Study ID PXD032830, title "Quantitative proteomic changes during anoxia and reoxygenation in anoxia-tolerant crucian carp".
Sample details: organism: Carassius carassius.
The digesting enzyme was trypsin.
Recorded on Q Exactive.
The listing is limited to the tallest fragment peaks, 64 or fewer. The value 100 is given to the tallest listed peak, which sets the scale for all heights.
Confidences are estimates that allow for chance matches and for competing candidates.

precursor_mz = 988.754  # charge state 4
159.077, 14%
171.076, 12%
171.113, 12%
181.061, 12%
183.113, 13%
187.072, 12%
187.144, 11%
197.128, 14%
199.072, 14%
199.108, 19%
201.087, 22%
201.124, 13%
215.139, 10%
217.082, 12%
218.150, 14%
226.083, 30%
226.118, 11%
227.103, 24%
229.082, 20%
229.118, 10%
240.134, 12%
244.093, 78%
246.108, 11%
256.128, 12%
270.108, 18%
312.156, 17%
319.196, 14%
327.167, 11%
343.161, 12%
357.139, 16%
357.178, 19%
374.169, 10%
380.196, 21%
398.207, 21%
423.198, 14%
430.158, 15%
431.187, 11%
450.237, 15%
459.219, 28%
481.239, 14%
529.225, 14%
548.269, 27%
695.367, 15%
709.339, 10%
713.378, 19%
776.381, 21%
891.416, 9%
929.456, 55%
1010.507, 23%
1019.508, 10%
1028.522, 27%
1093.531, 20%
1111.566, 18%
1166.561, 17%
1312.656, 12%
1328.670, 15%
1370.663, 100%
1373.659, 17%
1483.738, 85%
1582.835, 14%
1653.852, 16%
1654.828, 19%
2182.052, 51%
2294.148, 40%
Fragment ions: 218.150 y2 +AK | 548.269 y5 +SEN | 776.381 y7 +VE | 891.416 y8 +D | 1019.508 y9 +K | 1166.561 y10 +F | 1370.663 y12 +GF | 1483.738 y13 +I | 1582.835 y14 +V | 1653.852 y15 +A | 2182.052 y20 | 1312.656 y24++ | 159.077 b2 +TG | 256.128 b3 +P | 327.167 b4 +A | 398.207 b5 +A | 713.378 b8 +TTL | 929.456 b10 +TD | 1028.522 b11 +V | 1328.670 b14 +TQA | 201.124 y2-NH3 | 380.196 b5-H2O | 481.239 b6-H2O | 695.367 b8-H2O | 1010.507 b11-H2O | 1111.566 b12-H2O | 171.113 internal VA | 187.072 internal AD | 187.144 internal TL-CO | 197.128 internal TL-H2O | 199.072 internal TD-H2O | 201.087 internal AE | 215.139 internal TL | 217.082 internal TD | 226.083 internal NE-H2O | 226.118 internal GPA | 229.118 internal EV | 240.134 internal PAA | 244.093 internal NE | 343.161 internal NEV | 430.158 internal ADNE
Ranked matches: {"TGPAATTLTDVTQAESLIADNEVAVIGFFKDVESENAK": "90%"}
Modifications: none | Chemical formula: C172H275N43O63 | Share of listed intensity explained: 70% | Precursor neutral mass: 3950.987 Da | Order taken from the database: T1-G2, T6-L8, T9-D10, T12-A14, E15-I18, A19-V23, G27-F28, V32-E33, S34-N36, A37-K38